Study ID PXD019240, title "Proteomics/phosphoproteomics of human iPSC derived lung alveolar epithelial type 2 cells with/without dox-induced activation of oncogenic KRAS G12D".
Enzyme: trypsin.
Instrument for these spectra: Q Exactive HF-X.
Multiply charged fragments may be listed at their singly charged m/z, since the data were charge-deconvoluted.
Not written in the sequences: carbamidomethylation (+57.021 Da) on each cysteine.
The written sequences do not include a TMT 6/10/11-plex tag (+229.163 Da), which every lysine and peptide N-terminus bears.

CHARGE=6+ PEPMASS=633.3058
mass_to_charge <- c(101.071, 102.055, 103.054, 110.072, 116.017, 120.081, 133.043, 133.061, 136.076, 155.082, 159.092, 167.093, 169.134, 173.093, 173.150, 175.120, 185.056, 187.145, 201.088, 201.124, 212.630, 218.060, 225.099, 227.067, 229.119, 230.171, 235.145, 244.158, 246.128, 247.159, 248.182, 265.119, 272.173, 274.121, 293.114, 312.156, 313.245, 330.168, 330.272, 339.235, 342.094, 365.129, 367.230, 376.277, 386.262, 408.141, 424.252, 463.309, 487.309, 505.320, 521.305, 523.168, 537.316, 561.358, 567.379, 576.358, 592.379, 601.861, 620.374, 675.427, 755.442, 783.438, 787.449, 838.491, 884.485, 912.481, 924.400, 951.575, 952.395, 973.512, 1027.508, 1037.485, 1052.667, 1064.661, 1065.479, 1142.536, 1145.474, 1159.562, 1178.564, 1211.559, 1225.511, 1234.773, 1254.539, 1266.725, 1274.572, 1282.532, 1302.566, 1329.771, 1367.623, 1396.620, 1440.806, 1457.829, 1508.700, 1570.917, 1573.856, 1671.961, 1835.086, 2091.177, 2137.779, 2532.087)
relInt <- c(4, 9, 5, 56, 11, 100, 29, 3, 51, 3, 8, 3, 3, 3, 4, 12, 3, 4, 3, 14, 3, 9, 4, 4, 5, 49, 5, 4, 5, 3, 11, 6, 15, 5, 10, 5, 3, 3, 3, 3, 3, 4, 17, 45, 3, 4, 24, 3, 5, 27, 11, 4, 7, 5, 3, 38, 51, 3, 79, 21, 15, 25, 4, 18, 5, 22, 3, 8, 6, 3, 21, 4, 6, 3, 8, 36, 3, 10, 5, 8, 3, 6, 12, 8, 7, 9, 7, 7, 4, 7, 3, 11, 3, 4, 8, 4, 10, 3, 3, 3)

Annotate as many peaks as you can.
y(1) +K 376.277 | y(2) +E 505.320 | y(3) +A 576.358 | y(4) +V 675.427 | y(5) +Y 838.491 | y(6) +L 951.575 | y(7) +L 1064.661 | b(1) +H 367.230 | b(2) +G 424.252 | b(2)(2+) 212.630 | b(3) +P 521.305 | b(4) +V 620.374 | b(5) +Y 783.438 | b(6) +E 912.481 | b(7) +D 1027.508 | b(8) +D 1142.536 | b(9) +C 1302.566 | y(2)-18 487.309 | y(2)-18(2+) 244.158 | a(1) 339.235 | a(4) 592.379 | a(5) 755.442 | a(6) 884.485 | a(9) 1274.572 | int. GP 155.082 | int. AE-28 173.093 | int. AE 201.088 | int. LS 201.124 | int. GC 218.060 | int. SH 225.099 | int. CL-28 246.128 | int. YE-28 265.119 | int. CL 274.121 | int. YE 293.114 | int. CFG 365.129 | int. YED 408.141 | int. YEDD 523.168 | immonium E 102.055 | immonium H 110.072 | immonium F 120.081 | immonium C(cam) 133.043 | immonium Y 136.076 | immonium W 159.092 | intact tag 230.171

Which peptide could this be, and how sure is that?
HGPVYEDDCFGCLSWSHSETHLLYVAEK (confident, 99%)

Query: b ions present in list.
b1, b2, b3, b4, b5, b6, b7, b8 and b9.

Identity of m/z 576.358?
That peak, m/z 576.358, is y(3): the last 3 residues (AEK), charge 1+.